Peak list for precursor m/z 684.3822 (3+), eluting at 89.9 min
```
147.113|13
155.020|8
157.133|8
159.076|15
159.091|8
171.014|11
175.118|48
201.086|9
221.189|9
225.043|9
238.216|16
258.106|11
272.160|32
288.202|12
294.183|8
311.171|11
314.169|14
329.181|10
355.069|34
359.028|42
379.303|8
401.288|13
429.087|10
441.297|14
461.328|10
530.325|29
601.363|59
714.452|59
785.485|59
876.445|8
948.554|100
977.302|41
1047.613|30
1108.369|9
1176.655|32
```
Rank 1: SAIIAFSAQDVYALAELIR [0.90]
Chemical formula: C94H151N23O28
Precursor error: +7.2 ppm
Cleavages seen: 11 of 18
Order not fixed by the main ion series: S1-A2, I4-D10
Interpreted peaks:
m/z 175.118: y1
m/z 288.202: y2
m/z 401.288: y3
m/z 530.325: y4
m/z 601.363: y5
m/z 714.452: y6
m/z 785.485: y7
m/z 948.554: y8
m/z 1047.613: y9
m/z 159.076: b2
m/z 272.160: b3
m/z 201.086: internal AE
m/z 314.169: internal LAE

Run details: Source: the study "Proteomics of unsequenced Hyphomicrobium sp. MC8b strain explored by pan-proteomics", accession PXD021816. Sample: Hyphomicrobium sp. MC8b. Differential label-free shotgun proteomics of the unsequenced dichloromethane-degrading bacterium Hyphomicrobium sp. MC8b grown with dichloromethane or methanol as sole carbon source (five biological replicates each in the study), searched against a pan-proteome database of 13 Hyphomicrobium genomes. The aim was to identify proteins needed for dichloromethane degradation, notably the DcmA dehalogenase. Conditions of this sample: strain: MC8b; material: cells; medium: mineral minimal medium; time: exponential phase; genome: PRJEB40967. The peptides result from digestion with trypsin. These spectra were measured on Q Exactive HF.